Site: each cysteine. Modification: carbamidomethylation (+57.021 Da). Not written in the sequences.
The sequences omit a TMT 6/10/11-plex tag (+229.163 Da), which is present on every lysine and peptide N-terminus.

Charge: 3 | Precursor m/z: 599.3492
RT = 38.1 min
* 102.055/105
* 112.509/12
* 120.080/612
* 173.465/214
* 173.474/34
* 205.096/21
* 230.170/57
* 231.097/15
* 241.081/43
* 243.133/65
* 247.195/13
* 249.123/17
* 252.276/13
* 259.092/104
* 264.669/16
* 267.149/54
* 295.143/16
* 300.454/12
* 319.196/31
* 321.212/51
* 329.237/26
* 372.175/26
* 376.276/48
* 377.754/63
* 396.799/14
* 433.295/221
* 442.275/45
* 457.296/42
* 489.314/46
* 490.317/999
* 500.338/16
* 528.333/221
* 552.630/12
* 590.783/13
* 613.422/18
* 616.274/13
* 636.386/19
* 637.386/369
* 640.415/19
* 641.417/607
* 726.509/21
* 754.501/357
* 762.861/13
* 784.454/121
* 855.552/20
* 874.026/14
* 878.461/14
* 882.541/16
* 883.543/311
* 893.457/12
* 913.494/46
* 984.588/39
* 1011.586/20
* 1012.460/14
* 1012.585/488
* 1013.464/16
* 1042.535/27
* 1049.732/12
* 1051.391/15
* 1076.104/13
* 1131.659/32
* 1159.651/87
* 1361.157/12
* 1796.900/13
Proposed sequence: VQALIEEFFGGK - 99%
Formula: C79[13C]8H136N16[15N]2O22; Backbone bonds with an ion: 11 of 11; Source protein: Endoplasmic reticulum chaperone BiP (CTHT_0044200, G0S916); Location: 381-392; Protein's organism: Chaetomium thermophilum
What each peak is:
y1: 376.276
y2: 433.295
y3: 490.317
y4: 637.386
y4^2: 319.196
y5: 784.454
y6: 913.494
y7: 1042.535
b1: 329.237
b2: 457.296
b3: 528.333
b4: 641.417
b5: 754.501
b6: 883.543
b7: 1012.585
b8: 1159.651
a3: 500.338
a4: 613.422
a5: 726.509
a6: 855.552
a7: 984.588
a8: 1131.659
int FG: 205.096
int EE-CO: 231.097
int EE-H2O: 241.081
int IE: 243.133
int EE: 259.092
int FF-CO: 267.149
int FF: 295.143
int IEE: 372.175
imm. E: 102.055
imm. F: 120.080
intact tag: 230.170

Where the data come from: Sample: Thermochaetoides thermophila. The sample: strain: CGMCC 3.17990; material: mycelium; medium: CCM medium; time: 3 days growth; temperature: 30, 50 and 55 °C mixed in one TMT set; fraction: 3. The digesting enzyme was trypsin. Instrument used: Q Exactive Plus. Fragmentation used: HCD.